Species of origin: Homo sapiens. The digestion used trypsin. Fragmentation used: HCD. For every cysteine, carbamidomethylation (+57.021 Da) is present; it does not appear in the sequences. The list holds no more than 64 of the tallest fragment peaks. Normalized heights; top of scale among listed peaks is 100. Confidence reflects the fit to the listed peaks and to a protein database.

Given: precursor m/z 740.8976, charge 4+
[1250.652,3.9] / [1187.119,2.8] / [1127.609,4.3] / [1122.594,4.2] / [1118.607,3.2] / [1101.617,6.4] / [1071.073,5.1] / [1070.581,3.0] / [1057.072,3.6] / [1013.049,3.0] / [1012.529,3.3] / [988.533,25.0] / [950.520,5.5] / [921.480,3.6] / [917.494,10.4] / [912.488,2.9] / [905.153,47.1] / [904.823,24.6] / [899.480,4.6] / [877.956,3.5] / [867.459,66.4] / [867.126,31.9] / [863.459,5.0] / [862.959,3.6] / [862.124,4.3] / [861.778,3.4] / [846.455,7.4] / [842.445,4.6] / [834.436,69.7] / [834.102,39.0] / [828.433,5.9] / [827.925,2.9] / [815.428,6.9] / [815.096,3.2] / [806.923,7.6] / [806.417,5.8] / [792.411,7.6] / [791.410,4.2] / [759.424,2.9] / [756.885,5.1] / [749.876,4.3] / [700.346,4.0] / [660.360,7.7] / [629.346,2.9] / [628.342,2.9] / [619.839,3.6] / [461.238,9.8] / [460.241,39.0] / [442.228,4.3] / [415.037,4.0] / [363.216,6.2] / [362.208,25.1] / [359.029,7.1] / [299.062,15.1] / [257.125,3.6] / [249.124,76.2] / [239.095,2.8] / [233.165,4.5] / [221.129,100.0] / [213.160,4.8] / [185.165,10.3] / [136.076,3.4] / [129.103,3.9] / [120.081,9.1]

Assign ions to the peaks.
{"120.081": "imm. F", "129.103": "y1-H2O", "185.165": "internal IV-CO", "213.160": "internal IV", "221.129": "a2", "249.124": "b2", "257.125": "internal GAQ", "362.208": "b3", "442.228": "y4-H2O", "460.241": "y4", "619.839": "y12++", "660.360": "y6", "759.424": "y7", "791.410": "y21+++", "815.096": "y22+++", "815.428": "y22+++ isotope", "834.102": "y23+++", "834.436": "b23+++", "846.455": "y8", "867.126": "y24+++", "867.459": "y24+++ isotope", "877.956": "y16-NH3++", "899.480": "y9-H2O", "904.823": "y25+++", "905.153": "y25+++ isotope", "917.494": "y9", "921.480": "b16-H2O++", "950.520": "y17++", "988.533": "y10", "1057.072": "y19++", "1101.617": "y11", "1122.594": "y20++", "1250.652": "y23++"}

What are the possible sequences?
TFIVGAQMNVKEFKEHIAASVSIPSEK, very high